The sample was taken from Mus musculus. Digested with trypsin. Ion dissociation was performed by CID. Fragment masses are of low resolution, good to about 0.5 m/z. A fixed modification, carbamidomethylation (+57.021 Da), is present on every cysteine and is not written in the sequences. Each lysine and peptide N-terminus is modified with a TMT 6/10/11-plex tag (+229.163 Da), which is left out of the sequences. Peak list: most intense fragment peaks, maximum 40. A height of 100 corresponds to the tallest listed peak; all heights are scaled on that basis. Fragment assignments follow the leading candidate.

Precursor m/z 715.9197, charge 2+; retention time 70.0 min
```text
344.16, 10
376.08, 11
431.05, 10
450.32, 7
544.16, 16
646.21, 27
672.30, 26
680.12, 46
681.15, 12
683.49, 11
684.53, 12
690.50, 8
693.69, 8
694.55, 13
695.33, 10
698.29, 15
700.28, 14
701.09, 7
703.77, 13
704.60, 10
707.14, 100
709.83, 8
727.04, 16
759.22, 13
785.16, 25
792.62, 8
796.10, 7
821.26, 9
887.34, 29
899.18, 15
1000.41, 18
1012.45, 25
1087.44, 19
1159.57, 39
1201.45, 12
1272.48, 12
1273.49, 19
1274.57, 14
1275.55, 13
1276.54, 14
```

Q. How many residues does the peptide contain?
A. It has 11 residues.

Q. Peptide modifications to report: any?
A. Modifications to report: none.

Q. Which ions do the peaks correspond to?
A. 646.21 y6, 759.22 y7, 887.34 y8, 1000.41 y9, 1087.44 y10, 344.16 b1, 431.05 b2, 544.16 b3, 672.30 b4, 1012.45 b8, 1159.57 b9, 707.14 p-H2O++

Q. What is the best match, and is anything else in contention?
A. {"NSIQIGGLFPR": 0.99}

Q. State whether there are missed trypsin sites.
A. Count: 0.

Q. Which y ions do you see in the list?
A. y6, y7, y8, y9 and y10.